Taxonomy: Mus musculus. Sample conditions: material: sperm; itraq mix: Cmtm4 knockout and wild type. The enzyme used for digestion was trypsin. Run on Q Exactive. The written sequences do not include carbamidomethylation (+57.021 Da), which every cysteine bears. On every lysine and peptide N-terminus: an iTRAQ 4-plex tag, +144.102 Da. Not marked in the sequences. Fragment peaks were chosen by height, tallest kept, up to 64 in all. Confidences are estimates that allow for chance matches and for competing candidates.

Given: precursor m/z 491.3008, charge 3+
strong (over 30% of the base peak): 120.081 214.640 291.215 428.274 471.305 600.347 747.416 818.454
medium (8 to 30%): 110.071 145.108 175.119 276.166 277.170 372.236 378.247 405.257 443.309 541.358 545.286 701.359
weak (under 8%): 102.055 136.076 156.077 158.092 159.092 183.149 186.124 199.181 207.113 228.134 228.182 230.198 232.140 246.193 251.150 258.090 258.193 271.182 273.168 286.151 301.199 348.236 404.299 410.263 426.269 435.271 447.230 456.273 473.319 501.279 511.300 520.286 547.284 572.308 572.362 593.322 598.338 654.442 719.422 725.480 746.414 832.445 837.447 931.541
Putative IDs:
#1 LNVEFALIHK: very high
Monoisotopic mass: 1470.8802 Da; Matched intensity: 71%; Backbone bonds with an ion: 9 of 9; Residues whose order the peaks leave open: none
Peak annotations: 102.06 [imm(E)], 110.07 [imm(H)], 120.08 [imm(F)], 145.11 [cleaved tag], 214.64 [y2^2+], 230.20 [a1], 251.15 [int. IH], 258.19 [b1], 271.18 [y3^2+], 291.22 [y1], 372.24 [b2], 410.26 [y2-18], 428.27 [y2], 435.27 [int. ALIH], 443.31 [a3], 471.31 [b3], 541.36 [y3], 600.35 [b4], 654.44 [y4], 719.42 [a5], 725.48 [y5], 747.42 [b5], 818.45 [b6], 931.54 [b7]